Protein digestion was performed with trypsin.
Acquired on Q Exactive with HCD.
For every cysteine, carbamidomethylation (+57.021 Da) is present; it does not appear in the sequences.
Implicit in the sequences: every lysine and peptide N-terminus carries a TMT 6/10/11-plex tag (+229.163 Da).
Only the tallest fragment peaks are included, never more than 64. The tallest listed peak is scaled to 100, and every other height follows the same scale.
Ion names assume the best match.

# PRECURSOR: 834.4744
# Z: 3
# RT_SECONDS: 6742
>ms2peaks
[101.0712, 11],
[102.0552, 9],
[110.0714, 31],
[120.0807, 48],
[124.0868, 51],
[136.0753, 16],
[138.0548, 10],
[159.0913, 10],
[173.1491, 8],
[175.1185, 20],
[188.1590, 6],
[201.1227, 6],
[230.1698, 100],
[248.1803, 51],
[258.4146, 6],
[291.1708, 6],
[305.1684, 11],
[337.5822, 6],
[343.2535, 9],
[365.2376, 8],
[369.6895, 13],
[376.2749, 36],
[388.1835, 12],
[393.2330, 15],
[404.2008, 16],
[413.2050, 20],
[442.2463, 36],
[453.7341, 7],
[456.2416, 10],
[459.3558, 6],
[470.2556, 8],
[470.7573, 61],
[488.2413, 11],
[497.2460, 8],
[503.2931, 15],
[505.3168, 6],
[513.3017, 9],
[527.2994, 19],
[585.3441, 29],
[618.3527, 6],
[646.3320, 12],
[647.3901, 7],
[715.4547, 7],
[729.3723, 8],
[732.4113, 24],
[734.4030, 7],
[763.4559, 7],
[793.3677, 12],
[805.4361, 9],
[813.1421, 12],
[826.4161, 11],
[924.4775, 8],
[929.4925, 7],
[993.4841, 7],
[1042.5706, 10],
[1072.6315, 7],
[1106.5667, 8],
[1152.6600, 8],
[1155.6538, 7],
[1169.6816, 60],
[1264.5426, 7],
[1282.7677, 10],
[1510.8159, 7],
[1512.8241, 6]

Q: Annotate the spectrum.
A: y(1) +R (175.1185); y(4) +QIS (503.2931); y(7) +PKD (1072.6315); y(8) +P (1169.6816); y(8)++ (585.3441); y(9) +I (1282.7677); b(5) (646.3320); b(6) +M[Oxidation] (793.3677); b(8) +IS (993.4841); b(9) +L (1106.5667); y(8)-NH3 (1152.6600); b(6)-CH4SO (729.3723); b(8)-CH4SO (929.4925); b(9)-CH4SO (1042.5706); b(10)-CH4SO (1155.6538); prec-CH4SO+++ (813.1421); immonium Q (101.0712); intact tag (230.1698)

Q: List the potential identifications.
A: GNGTSM[Oxidation]ISLIIPPKDQISR (almost certain, 99%)

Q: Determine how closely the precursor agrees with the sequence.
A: Computed m/z 834.4769, giving -3.0 ppm error.

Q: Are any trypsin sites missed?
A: The enzyme failed to cut after K14, giving a count of 1.

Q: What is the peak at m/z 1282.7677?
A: Identity of m/z 1282.7677: y(9) - the last 9 residues (IPPKDQISR), charge 1+.